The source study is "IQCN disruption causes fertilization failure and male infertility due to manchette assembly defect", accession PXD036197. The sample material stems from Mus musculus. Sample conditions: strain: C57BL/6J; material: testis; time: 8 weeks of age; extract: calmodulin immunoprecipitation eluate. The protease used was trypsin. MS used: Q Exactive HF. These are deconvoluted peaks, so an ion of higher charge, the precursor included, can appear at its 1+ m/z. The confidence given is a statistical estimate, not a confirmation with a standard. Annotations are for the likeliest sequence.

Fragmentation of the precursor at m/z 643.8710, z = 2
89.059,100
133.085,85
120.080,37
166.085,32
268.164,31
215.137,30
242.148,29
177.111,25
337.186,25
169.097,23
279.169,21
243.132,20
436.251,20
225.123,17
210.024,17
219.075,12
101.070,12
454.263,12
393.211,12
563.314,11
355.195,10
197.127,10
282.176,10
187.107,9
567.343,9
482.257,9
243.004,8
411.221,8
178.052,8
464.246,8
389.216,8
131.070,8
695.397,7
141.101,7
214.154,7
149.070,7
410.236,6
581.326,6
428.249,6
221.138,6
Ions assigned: 166.085: y1, 279.169: y2, 243.132: b2, 411.221: b4, 482.257: b5, 581.326: b6, 389.216: y3-H2O, 225.123: b2-H2O, 393.211: b4-H2O, 464.246: b5-H2O, 563.314: b6-H2O, 215.137: a2, 454.263: a5, 268.164: int(PAV), 355.195: int(PAVS), 428.249: int(SVLQ), 567.343: int(PAVSVL), 101.070: immonium Q, 120.080: immonium F
Matches:
1) ELAPAVSVLQLF	almost certain, 99%
Mods: none; Molecular formula: C61H99N13O17; Calculated monoisotopic mass: 1285.7282 Da; Precursor error: -0.6 ppm; Backbone bonds with an ion: 6 of 11; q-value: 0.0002; Observed mass: 1285.727 Da; Cleavage: one end was not made by the enzyme; Residues whose order the peaks leave open: E1-L2, A3-P4, S7-Q10